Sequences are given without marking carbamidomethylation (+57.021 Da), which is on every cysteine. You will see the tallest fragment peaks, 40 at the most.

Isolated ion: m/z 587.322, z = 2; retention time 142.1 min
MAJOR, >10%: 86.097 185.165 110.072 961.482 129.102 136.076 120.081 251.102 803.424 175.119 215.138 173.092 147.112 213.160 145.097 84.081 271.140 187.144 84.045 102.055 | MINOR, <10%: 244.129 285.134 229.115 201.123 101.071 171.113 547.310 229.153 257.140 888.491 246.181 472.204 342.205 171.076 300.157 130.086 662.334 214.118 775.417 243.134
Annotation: 84.045 (imm E-H2O), 84.081 (imm K-NH3), 86.097 (imm L/I), 102.055 (imm E), 129.102 (y1-H2O), 130.086 (y1-NH3), 147.112 (y1), 185.165 (a2), 213.160 (b2), 244.129 (y2-H2O), 300.157 (internal IGE), 547.310 (y5), 662.334 (y6), 775.417 (y7), 961.482 (y9)
Peptide call: VIGEIDATLDK
Confidence: confident
Competing matches: none
Elemental formula: C51H88N12O19
Calculated monoisotopic mass: 1172.6289 Da
Explained intensity: 50%
Measured neutral mass: 1172.629 Da

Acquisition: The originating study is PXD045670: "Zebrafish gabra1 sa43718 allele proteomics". The sample under study is from Danio rerio. Conditions of this sample: material: whole brain homogenate. Protease: trypsin. Mass spectrometer used: Q Exactive.